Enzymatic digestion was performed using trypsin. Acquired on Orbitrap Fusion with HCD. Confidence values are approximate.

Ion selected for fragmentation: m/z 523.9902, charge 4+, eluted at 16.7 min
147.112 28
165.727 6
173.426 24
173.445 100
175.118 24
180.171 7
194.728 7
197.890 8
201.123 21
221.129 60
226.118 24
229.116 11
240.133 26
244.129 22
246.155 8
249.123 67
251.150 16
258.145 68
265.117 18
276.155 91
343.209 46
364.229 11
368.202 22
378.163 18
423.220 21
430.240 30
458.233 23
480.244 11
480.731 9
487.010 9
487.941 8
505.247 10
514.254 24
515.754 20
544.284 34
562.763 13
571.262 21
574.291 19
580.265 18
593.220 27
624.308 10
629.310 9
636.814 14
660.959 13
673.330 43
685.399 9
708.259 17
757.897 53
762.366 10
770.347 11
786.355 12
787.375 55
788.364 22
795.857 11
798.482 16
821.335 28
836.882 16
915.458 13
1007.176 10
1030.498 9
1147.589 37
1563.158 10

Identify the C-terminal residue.
R, arginine.

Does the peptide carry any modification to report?
Modified: yes (oxidation on M4).

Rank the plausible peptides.
IDKM[Oxidation]SDDIEDKNENSPAR [confident]

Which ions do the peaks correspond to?
- y1, 175.118
- y2, 246.155
- y3, 343.209
- y4, 430.240
- y5, 544.284
- y6, 673.330
- y7, 787.375
- y8, 915.458
- y8++, 458.233
- y9, 1030.498
- y9++, 515.754
- y10++, 580.265
- y11++, 636.814
- b2, 229.116
- b7, 821.335
- y7-NH3, 770.347
- y10-H2O++, 571.262
- y14-H2O++, 786.355
- a2, 201.123

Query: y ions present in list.
y1, y2, y3, y4, y5, y6, y7, y8, y9, y10 and y11.

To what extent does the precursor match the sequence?
Compared with the calculated m/z (523.9917), the error amounts to -2.9 ppm.